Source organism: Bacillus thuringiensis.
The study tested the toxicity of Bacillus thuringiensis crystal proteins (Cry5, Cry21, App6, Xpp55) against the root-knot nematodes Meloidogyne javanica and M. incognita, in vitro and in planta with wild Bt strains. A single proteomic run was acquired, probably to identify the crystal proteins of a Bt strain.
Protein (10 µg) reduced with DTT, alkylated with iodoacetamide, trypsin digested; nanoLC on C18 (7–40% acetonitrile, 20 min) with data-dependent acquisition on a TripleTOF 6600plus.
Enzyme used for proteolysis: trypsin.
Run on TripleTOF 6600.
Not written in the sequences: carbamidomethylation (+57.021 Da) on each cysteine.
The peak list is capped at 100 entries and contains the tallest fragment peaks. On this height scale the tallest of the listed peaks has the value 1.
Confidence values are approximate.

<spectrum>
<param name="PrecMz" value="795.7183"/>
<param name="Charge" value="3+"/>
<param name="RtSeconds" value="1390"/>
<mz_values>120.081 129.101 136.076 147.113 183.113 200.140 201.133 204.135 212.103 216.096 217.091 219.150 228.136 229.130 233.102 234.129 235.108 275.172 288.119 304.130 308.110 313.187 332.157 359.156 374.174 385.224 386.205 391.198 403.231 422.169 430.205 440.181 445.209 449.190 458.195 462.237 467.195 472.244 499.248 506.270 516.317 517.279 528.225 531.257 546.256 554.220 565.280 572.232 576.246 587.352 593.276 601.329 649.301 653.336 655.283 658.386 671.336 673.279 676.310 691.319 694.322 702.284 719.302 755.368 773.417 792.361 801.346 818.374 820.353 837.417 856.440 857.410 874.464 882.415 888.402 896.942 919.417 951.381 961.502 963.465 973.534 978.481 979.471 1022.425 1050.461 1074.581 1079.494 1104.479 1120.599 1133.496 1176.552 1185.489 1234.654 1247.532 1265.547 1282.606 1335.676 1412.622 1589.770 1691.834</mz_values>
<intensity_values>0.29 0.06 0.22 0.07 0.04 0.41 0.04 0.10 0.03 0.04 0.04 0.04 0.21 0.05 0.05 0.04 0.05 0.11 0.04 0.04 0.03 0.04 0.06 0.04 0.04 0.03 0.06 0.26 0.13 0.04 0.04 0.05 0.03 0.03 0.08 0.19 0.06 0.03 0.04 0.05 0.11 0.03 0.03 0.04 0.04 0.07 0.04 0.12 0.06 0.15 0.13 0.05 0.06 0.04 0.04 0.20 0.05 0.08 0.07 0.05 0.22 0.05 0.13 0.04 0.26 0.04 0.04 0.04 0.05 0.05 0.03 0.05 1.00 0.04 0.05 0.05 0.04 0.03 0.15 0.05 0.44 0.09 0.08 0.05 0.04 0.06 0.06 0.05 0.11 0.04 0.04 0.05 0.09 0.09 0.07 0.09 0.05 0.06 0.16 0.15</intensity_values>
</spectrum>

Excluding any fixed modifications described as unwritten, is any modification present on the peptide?
None to report.

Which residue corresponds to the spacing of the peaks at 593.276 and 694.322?
For a gap of 101.046, the match is threonine (T), with residue mass 101.048.

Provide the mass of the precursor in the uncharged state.
2384.133 Da, i.e. (m/z − 1.00728) × 3.

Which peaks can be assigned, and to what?
y1 = 147.113, y2 = 204.135, y3 = 275.172, y4 = 403.231, y5 = 516.317, y6 = 587.352, y7 = 658.386, y8 = 773.417, y9 = 874.464, y10 = 973.534, y11 = 1120.599, y12 = 1234.654, y13 = 1335.676, y17 = 1691.834, y18(2+) = 896.942, b2 = 228.136, b3 = 391.198, b4 = 462.237, b5 = 593.276, b6 = 694.322, b10 = 1050.461, b12 = 1265.547, b13 = 1412.622, y1-H2O = 129.101, y4-NH3 = 386.205, y9-H2O = 856.440, y17-H2O(2+) = 837.417, b3-NH3 = 374.174, b4-NH3 = 445.209, b5-NH3 = 576.246, b6-H2O = 676.310, b8-H2O = 888.402, b11-H2O = 1133.496, b12-H2O = 1247.532, a2 = 200.140, a5 = 565.280, TN internal = 216.096, YA internal = 235.108, TDA internal = 288.119, ALQ internal = 313.187, TDAA internal = 359.156, YAMT internal = 467.195, PDGSTN internal = 572.232, F immonium = 120.081, Y immonium = 136.076

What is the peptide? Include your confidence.
NLYAMTPDGSTNFVTDAALQAGK - high

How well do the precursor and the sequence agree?
theoretical_mz=795.7179; error=+0.5 ppm.

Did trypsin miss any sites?
Zero.

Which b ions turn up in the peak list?
b2, b3, b4, b5, b6, b10, b12 and b13.

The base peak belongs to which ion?
The peak at m/z 874.464 is y9: the last 9 residues (TDAALQAGK), charge 1+.